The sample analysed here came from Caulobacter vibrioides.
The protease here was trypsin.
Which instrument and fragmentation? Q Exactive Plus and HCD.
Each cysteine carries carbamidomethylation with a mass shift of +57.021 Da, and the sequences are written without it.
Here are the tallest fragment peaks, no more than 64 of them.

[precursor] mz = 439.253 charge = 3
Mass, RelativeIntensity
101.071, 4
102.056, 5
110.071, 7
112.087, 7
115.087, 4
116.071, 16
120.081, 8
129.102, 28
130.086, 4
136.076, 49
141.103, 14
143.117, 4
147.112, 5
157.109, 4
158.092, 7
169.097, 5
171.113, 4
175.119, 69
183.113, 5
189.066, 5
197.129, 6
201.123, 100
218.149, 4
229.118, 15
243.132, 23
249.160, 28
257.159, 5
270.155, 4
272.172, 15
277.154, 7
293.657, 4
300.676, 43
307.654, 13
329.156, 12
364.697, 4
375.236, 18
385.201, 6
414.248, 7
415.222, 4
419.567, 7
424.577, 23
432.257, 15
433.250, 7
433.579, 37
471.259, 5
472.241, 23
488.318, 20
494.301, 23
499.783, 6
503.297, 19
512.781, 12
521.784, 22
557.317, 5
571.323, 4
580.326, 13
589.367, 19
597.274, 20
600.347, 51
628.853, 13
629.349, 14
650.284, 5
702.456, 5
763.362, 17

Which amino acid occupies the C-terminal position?
It is arginine (R).

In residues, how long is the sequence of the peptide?
The peptide has 11 residues.

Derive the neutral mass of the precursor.
From (m/z − 1.00728) × 3 we get 1314.737 Da.

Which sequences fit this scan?
1. RGDRELTITVR	0.99

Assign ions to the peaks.
| m/z | ion |
|---|---|
| 175.119 | y1 |
| 375.236 | y3 |
| 488.318 | y4 |
| 589.367 | y5 |
| 702.456 | y6 |
| 494.301 | y8^2 |
| 580.326 | y10^2 |
| 329.156 | b3 |
| 243.132 | b4^2 |
| 307.654 | b5^2 |
| 471.259 | b8^2 |
| 521.784 | b9^2 |
| 571.323 | b10^2 |
| 157.109 | y1-H2O |
| 158.092 | y1-NH3 |
| 257.159 | y2-NH3 |
| 597.274 | b5-NH3 |
| 512.781 | b9-H2O^2 |
| 433.250 | p-H2O^3 |
| 433.579 | p-NH3^3 |
| 102.056 | immonium E |
| 112.087 | immonium R-NH3 |

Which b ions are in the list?
b3, b4, b5, b8, b9 and b10.

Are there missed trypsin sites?
The missed-cleavage count is 2, with no cut after R1 and R4.